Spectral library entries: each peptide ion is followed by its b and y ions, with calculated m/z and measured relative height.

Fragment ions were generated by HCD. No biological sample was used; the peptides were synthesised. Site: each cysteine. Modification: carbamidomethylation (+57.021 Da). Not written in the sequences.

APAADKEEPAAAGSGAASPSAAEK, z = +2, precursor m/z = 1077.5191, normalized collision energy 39
147.113: I = 16.8 y1
169.097: I = 52.2 b2
240.134: I = 90.0 b3
276.155: I = 16.0 y2
311.171: I = 32.3 b4
347.193: I = 27.3 y3
418.230: I = 23.5 y4
426.198: I = 42.3 b5
505.262: I = 10.8 y5
554.293: I = 17.8 b6
561.775: I = 3.9 b12 2+
590.286: I = 3.0 b13 2+
602.314: I = 100.0 y6
662.312: I = 3.9 b15 2+
683.336: I = 23.8 b7
689.346: I = 39.6 y7
697.831: I = 2.1 b16 2+
733.350: I = 1.5 b17 2+
760.384: I = 14.4 y8
812.378: I = 29.5 b8
831.421: I = 7.3 y9
888.442: I = 11.2 y10
909.431: I = 3.5 b9
975.474: I = 5.8 y11
980.468: I = 5.5 b10
1032.496: I = 14.6 y12
1051.505: I = 7.1 b11
1103.533: I = 9.3 y13
1122.543: I = 4.9 b12
1174.570: I = 5.9 y14
1245.607: I = 2.8 y15
1342.660: I = 18.8 y16
1471.702: I = 2.7 y17
1552.724: I = 1.3 b18
1600.745: I = 1.5 y18

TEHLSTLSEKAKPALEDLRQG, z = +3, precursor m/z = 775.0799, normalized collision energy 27
204.098: I = 7.7 y2
368.156: I = 44.0 b3
473.283: I = 34.1 y4
481.241: I = 13.1 b4
499.767: I = 15.3 y9 2+
563.814: I = 7.9 y10 2+
599.309: I = 15.5 b11 2+
663.357: I = 58.3 b12 2+
717.353: I = 21.2 y6
878.484: I = 14.6 y16 2+
922.000: I = 60.5 y17 2+
925.978: I = 20.2 b17 2+
978.542: I = 39.4 y18 2+
998.527: I = 100.0 y9
1126.574: I = 12.2 b10
1197.659: I = 16.6 y11

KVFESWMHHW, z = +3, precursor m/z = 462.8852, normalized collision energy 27
205.097: I = 100.0 y1
305.631: I = 15.0 y4 2+
342.156: I = 55.0 y2
442.187: I = 12.4 y6 2+
479.215: I = 57.3 y3
580.243: I = 84.5 y8 2+
591.314: I = 30.1 b5
591.779: I = 13.4 b9 2+
610.255: I = 60.2 y4
629.777: I = 52.0 y9 2+
777.393: I = 15.3 b6
796.335: I = 23.4 y5
883.367: I = 43.5 y6
1012.409: I = 21.3 y7
1045.492: I = 14.6 b8

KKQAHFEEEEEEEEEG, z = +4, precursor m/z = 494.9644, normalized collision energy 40
129.102: I = 100.0 b2 2+
205.082: I = 7.1 y2
257.197: I = 15.5 b2
297.180: I = 5.7 b5 2+
370.714: I = 13.7 b6 2+
385.256: I = 6.8 b3
435.235: I = 24.2 b7 2+
456.293: I = 7.2 b4
499.756: I = 39.0 b8 2+
564.278: I = 39.6 b9 2+
593.352: I = 26.2 b5
628.799: I = 23.0 b10 2+
693.320: I = 15.8 b11 2+
740.420: I = 11.3 b6
757.842: I = 4.5 b12 2+
869.463: I = 10.9 b7
998.505: I = 6.9 b8
1127.548: I = 7.9 b9

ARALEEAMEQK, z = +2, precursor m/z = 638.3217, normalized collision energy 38
147.113: I = 41.7 y1
228.146: I = 7.7 b2
275.171: I = 9.0 y2
299.183: I = 8.1 b3
404.214: I = 7.2 y3
412.267: I = 5.3 b4
535.254: I = 7.5 y4
541.309: I = 26.3 b5
670.352: I = 77.3 b6
741.389: I = 100.0 b7
872.429: I = 62.7 b8
1001.472: I = 67.2 b9
1129.531: I = 13.7 b10

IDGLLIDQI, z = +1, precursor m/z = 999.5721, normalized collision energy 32
229.118: I = 5.9 b2
260.160: I = 6.9 y2
286.140: I = 74.8 b3
375.187: I = 6.9 y3
399.224: I = 100.0 b4
488.271: I = 3.0 y4
512.308: I = 42.1 b5
601.356: I = 3.1 y5
625.392: I = 3.9 b6
740.419: I = 4.2 b7
868.477: I = 2.3 b8

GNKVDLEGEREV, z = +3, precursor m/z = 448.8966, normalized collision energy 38
118.086: I = 3.7 y1
172.072: I = 4.0 b2
399.235: I = 8.8 b4
403.230: I = 18.1 y3
514.262: I = 31.1 b5
532.273: I = 9.7 y4
589.294: I = 100.0 y5
627.346: I = 8.3 b6
718.337: I = 24.7 y6
831.421: I = 3.1 y7
946.448: I = 4.3 y8
1045.516: I = 1.5 y9

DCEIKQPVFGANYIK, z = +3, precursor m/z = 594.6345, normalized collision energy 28
147.113: I = 1.9 y1
260.197: I = 1.7 y2
276.065: I = 15.1 b2
387.676: I = 7.6 b6 2+
405.107: I = 13.9 b3
406.719: I = 9.2 y7 2+
423.260: I = 2.1 y3
436.203: I = 18.8 b7 2+
485.737: I = 1.9 b8 2+
504.779: I = 9.2 y9 2+
518.192: I = 11.0 b4
537.303: I = 1.2 y4
608.340: I = 4.5 y5
632.856: I = 2.1 y11 2+
646.286: I = 8.6 b5
665.362: I = 32.2 y6
689.398: I = 2.4 y12 2+
753.919: I = 9.0 y13 2+
774.345: I = 45.1 b6
812.430: I = 100.0 y7
911.499: I = 5.1 y8
970.466: I = 9.0 b8
1008.551: I = 14.8 y9